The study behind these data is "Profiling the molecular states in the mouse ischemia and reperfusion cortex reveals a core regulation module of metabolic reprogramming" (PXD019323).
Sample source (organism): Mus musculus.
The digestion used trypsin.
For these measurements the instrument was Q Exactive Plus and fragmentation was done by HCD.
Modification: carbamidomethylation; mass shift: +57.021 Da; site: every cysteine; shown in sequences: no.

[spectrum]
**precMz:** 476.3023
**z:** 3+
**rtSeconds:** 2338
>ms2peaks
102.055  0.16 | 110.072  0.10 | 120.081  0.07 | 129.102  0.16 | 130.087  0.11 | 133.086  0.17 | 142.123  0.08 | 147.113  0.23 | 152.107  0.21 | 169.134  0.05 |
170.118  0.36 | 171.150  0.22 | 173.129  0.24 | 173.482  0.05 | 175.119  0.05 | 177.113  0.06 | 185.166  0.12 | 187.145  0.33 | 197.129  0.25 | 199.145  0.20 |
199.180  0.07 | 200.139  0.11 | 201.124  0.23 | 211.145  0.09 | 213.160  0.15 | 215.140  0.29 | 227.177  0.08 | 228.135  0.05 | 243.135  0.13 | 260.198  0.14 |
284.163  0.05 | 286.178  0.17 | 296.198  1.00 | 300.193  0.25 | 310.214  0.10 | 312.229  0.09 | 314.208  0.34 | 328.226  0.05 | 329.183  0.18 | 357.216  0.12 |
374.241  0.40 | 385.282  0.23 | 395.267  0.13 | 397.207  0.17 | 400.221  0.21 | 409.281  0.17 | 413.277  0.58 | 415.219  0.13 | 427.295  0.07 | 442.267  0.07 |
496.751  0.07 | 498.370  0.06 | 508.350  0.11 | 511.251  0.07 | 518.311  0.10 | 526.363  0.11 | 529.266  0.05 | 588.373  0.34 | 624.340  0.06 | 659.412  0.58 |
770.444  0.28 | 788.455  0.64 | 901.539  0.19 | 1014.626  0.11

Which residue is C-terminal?
The residue is lysine (K).

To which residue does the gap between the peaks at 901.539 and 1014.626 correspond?
Observed 113.087, residue mass 113.084, matched to leucine or isoleucine (L/I).

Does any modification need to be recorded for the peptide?
Yes. Modification list: hydroxyisobutyrylation on K9.

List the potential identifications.
LTVVILEAK[hydroxyisobutyryl]NLK, 90%

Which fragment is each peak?
b3-H2O at 296.198, y6 at 788.455, b4 at 413.277, y5 at 659.412, y3 at 374.241, b3 at 314.208, y4 at 588.373, a2 at 187.145, b2 at 215.140, y6-H2O at 770.444, b2-H2O at 197.129, internal-TVV at 300.193, internal-TV-CO at 173.129, a4 at 385.282, y1 at 147.113, internal-TV at 201.124, internal-VV-CO at 171.150, internal-AK[hydroxyisobutyryl]N at 400.221, internal-VV at 199.145, y7 at 901.539, internal-K[hydroxyisobutyryl]N at 329.183, internal-EAK[hydroxyisobutyryl]-H2O at 397.207, y4-NH3 2+ at 286.178, y1-H2O at 129.102, immonium E at 102.055, internal-VI at 213.160, y2 at 260.198, internal-LE at 243.135, b4-H2O at 395.267, internal-EAK[hydroxyisobutyryl] at 415.219, y3-NH3 at 357.216, internal-VI-CO at 185.166, b5-H2O at 508.350, b5 at 526.363, internal-NL-CO at 200.139, y8 at 1014.626, y1-NH3 at 130.087, internal-VVI at 312.229, internal-IL at 227.177, y7-H2O 2+ at 442.267, internal-IL-CO at 199.180, a5 at 498.370, internal-NL at 228.135, internal-EAK[hydroxyisobutyryl]N at 529.266

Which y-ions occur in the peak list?
y1, y2, y3, y4, y5, y6, y7 and y8.

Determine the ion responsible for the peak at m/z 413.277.
The ion b4 gives the peak at m/z 413.277; it corresponds to the first 4 residues (LTVV), charge 1+.